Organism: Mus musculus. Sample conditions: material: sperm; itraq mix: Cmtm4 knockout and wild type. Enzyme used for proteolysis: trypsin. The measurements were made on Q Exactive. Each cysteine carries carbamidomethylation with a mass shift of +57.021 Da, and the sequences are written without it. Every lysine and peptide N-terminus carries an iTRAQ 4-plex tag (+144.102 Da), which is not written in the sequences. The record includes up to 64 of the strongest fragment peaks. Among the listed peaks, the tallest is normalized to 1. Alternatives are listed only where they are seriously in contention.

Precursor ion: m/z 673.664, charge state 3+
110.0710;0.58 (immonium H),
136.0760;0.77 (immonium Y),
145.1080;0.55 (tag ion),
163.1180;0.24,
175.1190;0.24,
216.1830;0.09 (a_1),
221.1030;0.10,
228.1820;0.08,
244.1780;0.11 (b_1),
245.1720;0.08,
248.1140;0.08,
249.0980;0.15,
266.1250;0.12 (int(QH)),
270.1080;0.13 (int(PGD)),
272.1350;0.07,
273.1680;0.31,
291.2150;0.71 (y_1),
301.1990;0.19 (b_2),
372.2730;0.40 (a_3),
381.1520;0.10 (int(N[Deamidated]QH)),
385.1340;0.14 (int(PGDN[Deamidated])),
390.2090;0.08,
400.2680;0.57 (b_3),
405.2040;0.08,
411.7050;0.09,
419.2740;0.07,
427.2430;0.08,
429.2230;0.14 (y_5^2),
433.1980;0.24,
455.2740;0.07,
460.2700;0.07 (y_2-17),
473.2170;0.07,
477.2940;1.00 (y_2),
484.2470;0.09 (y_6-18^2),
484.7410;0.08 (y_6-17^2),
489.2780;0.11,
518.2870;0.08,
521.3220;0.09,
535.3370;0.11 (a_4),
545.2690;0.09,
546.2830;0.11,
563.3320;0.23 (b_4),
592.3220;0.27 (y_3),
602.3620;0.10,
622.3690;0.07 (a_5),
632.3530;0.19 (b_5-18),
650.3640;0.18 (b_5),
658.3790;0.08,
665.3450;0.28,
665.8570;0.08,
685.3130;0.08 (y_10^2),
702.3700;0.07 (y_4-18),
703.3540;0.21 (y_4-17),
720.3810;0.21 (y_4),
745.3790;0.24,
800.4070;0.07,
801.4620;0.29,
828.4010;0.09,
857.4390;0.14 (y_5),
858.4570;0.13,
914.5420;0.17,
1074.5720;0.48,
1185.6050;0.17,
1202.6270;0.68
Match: VGVYSPGDN[Deamidated]QHQDWK (prob. 90%); alternatively VGVYSPGDNQ[Deamidated]HQDWK (prob. 5%)
Explained intensity: 58% | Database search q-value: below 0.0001 | Protein match: A-kinase anchor protein 3 (Akap3, O88987) | Organism: Mus musculus | Neutral mass: 2017.970 Da | Order not fixed by the main ion series: P6-Q10